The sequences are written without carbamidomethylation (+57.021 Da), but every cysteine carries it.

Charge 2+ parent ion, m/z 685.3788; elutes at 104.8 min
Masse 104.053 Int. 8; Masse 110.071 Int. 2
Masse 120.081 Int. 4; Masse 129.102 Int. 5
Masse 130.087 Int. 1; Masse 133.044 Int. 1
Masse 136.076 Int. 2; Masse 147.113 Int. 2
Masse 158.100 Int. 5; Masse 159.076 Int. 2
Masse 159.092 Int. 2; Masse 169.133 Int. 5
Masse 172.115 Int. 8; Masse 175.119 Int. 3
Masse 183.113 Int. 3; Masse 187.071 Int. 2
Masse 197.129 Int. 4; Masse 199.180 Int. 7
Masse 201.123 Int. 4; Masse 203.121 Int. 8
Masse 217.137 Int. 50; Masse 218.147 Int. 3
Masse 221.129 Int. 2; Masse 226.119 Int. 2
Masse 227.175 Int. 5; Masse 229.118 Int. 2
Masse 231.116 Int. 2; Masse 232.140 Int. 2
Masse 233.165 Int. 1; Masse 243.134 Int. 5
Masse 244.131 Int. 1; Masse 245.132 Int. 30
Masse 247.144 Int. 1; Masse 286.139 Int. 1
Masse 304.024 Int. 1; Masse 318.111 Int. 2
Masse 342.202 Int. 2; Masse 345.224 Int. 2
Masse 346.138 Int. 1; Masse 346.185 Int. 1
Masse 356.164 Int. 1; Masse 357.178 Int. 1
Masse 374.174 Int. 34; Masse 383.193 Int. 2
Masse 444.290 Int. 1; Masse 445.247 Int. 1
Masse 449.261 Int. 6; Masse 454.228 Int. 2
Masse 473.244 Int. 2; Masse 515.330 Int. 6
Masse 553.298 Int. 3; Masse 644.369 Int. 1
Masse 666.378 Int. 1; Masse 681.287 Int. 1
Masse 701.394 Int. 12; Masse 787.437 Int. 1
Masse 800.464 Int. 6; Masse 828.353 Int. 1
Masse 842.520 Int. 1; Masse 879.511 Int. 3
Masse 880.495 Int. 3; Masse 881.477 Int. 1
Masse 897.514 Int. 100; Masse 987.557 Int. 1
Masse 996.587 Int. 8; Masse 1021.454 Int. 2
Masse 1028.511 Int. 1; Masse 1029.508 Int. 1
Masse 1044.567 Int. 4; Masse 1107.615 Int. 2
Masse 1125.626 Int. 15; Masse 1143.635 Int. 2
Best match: MIEVPVGEAVLGR [99%]
Mods: none | Calculated monoisotopic mass: 1368.7435 Da | Mass error: -0.3 ppm | Bonds covered: 11 of 12 | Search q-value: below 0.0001 | Taxon: Helicobacter cinaedi | Precursor neutral mass: 1368.743 Da | Residues the ladder does not order: M1-I2
Fragment assignments: y9+ 897.514 | a2+ 217.137 | b3+ 374.174 | b2+ 245.132 | y11+ 1125.626 | y7+ 701.394 | immonium M 104.053 | y10+ 996.587 | y5+ 515.330 | y9++ 449.261 | y8+ 800.464 | int IE 243.134 | int VP-CO 169.133 | int EV-CO 201.123 | int VP 197.129 | y1+ 175.119 | y9-NH3+ 880.495 | int PVGEAV 553.298 | y9-H2O+ 879.511 | int PVGEA 454.228 | int GE 187.071 | int IEV 342.202 | int EV 229.118 | b4+ 473.244 | int PVGE 383.193 | int GE-CO 159.076 | y3+ 345.224 | y11-H2O+ 1107.615 | y2+ 232.140 | int VGE 286.139 | a4+ 445.247 | int VGEA 357.178 | y4+ 444.290 | y6+ 644.369 | b3-H2O+ 356.164

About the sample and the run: Taxon: Helicobacter cinaedi CCUG 18818 = ATCC BAA-847. Digest: trypsin. The peptides were measured on Q Exactive HF.